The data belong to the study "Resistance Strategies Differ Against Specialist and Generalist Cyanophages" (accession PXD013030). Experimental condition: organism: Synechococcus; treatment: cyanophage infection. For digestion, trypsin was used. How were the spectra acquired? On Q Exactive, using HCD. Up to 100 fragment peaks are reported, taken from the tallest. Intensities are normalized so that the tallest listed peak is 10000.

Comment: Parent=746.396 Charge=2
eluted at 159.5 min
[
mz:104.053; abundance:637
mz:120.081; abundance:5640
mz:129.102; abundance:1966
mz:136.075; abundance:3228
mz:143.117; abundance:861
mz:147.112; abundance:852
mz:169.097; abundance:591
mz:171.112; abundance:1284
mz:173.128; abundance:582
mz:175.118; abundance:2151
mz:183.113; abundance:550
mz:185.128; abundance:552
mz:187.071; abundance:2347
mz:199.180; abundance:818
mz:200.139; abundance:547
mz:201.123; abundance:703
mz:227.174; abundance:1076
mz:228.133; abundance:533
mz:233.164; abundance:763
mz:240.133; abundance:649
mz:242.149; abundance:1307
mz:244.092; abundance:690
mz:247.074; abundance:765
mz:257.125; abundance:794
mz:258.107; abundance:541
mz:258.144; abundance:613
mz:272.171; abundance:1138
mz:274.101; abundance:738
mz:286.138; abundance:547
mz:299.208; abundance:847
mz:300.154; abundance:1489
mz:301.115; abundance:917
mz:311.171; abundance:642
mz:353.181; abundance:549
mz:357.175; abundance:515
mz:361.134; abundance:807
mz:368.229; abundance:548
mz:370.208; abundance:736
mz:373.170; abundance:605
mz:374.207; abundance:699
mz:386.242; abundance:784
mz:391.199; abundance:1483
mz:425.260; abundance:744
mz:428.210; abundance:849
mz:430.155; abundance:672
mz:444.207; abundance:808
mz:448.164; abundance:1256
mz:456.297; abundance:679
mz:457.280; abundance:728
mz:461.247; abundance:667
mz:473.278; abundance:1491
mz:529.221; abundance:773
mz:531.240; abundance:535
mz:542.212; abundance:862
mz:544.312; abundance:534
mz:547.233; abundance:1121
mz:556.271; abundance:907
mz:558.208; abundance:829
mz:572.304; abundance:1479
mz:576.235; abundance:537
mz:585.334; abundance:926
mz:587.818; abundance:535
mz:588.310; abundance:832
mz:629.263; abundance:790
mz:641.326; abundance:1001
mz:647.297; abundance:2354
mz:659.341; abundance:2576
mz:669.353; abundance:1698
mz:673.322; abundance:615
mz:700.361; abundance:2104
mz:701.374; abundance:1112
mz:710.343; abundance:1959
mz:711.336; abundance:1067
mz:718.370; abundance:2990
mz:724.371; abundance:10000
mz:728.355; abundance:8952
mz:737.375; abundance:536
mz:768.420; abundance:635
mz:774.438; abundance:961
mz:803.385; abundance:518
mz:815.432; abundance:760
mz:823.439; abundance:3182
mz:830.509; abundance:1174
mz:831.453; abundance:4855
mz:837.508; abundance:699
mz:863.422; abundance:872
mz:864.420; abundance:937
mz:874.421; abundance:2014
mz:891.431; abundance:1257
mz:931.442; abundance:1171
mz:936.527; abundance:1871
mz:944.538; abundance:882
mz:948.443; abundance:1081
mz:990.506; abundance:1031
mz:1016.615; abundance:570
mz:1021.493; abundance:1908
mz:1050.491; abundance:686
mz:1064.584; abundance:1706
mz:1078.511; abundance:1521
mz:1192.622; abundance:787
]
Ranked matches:
- DALQQLVPSDLHR, probability 99%
Matched intensity: 25%
Bonds covered: 8 of 12
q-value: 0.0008
Precursor neutral mass: 1490.777 Da
Residues whose order the peaks leave open: D1-A2, P8-D10, L11-H12
Ion assignments: {"y1 +R": 175.118, "y3 +LH": 425.260, "y6 +PSD": 724.371, "y7 +V": 823.439, "y8 +L": 936.527, "y9 +Q": 1064.584, "b2 +DA": 187.071, "b3 +L": 300.154, "b4 +Q": 428.210, "b5 +Q": 556.271, "b6 +L": 669.353, "b7 +V": 768.420, "b12²⁺": 659.341, "y10-H2O²⁺": 587.818, "y10-NH3²⁺": 588.310, "internal-LQQ": 370.208}